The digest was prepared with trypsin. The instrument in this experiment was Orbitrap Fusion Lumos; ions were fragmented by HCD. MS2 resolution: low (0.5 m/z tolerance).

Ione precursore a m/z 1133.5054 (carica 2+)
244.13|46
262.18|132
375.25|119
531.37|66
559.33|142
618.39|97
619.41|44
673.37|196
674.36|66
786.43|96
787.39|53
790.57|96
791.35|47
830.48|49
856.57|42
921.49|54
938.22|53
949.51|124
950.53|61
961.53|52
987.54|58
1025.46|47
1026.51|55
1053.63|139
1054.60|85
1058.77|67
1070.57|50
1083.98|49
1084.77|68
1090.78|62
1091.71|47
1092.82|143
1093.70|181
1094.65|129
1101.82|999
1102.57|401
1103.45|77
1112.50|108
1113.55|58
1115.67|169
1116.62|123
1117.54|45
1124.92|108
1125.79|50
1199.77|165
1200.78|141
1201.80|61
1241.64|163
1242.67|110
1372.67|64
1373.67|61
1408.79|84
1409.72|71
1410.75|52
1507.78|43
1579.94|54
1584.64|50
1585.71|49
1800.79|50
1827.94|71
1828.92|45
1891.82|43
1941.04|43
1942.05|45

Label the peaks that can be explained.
[(244.13, "y2-H2O"), (262.18, "y2"), (375.25, "y3"), (531.37, "y5"), (618.39, "y6"), (619.41, "y6 13C"), (673.37, "b6"), (674.36, "b6 13C"), (786.43, "b7"), (787.39, "b7 13C"), (921.49, "a8"), (949.51, "b8"), (950.53, "b8 13C"), (1025.46, "y9"), (1112.50, "b9"), (1113.55, "b9 13C"), (1241.64, "b10"), (1242.67, "b10 13C"), (1372.67, "b11"), (1373.67, "b11 13C"), (1891.82, "b16")]

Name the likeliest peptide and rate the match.
  TREGNDLYYEMM[Oxidation]ESGVIDK (prob. 0.85)
  TREGNDLYYEM[Oxidation]MESGVIDK (prob. 0.15)

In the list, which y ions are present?
y2, y3, y5, y6 and y9.